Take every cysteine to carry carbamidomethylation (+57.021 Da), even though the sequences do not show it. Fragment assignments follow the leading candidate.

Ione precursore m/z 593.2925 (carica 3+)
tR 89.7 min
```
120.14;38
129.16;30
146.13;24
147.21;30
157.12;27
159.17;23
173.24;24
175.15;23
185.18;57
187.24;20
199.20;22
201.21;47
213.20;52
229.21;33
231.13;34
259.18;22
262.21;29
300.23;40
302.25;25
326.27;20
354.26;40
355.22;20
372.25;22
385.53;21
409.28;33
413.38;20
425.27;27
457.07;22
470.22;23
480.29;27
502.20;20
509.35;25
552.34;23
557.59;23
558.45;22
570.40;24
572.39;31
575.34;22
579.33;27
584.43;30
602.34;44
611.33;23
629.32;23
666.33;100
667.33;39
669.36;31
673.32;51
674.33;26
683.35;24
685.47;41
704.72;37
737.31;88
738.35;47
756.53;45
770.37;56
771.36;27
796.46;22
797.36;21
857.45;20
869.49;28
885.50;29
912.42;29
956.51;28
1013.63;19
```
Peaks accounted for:
175.15: y1 +R
579.33: y4 +EM(+15.99)Q
666.33: y5 +S
737.31: y6 +A
575.34: y10^2
259.18: b2 +EE
372.25: b3 +L
629.32: b6 +ASV
857.45: b8 +ID
157.12: y1-H2O
425.27: b4-H2O
611.33: b6-H2O
231.13: a2
667.33: y5 13C
ID: EELASVIDALASEM(+15.99)QR
Chance of being right: 99%
Lower-ranked matches: none found
Mods: oxidation on M14 | Chemical formula: C73H124N20O29S | Calculated monoisotopic mass: 1776.8564 Da | Cleavages seen: 8 of 15 | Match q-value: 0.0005 | Observed mass: 1776.856 Da | Residues whose order the peaks leave open: A4-V6, I7-D8, A9-L10, E13-Q15

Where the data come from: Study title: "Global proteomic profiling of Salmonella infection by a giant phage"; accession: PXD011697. Sample source (organism): Salmonella phage SPN3US. Conditions of this sample: material: cells; medium: M9CA medium with glucose. The enzyme used for digestion was trypsin. Tandem mass spectra were obtained on Orbitrap Fusion Lumos. The fragment scans are low resolution (about ±0.5 m/z).